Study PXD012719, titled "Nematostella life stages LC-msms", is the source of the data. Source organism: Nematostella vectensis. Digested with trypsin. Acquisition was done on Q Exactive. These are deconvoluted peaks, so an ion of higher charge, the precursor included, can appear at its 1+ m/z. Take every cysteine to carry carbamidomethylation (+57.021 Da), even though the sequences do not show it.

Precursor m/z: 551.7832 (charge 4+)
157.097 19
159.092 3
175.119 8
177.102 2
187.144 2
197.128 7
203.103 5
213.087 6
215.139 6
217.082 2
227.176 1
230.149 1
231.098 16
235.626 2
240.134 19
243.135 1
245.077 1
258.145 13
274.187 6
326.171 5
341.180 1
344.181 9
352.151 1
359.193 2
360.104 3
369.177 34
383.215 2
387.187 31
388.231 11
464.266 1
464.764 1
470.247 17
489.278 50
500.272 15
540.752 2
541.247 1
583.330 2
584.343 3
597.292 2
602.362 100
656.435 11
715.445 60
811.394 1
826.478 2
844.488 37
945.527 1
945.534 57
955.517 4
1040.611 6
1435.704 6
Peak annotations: 175.119: y(1) | 383.215: y(3) | 470.247: y(4) | 235.626: y(4)^2+ | 583.330: y(5) | 245.077: b(2) | 360.104: b(3) | 540.752: b(10)^2+ | 597.292: b(11)^2+ | 1435.704: b(13) | 811.394: b(14)^2+ | 217.082: a(2) | 159.092: imm W
Shortlist:
1) DEDVKEGLGHLLEWISAHR (prob. 90%)
Elemental formula: C97H150N28O31
Matched intensity: 9%
Bonds covered: 9 of 18
Source protein: Decapping nuclease (NEMVEDRAFT_v1g143699, A7T2Z4)
Residues: 56-74
Protein's organism: Nematostella vectensis
Measured neutral mass: 2203.104 Da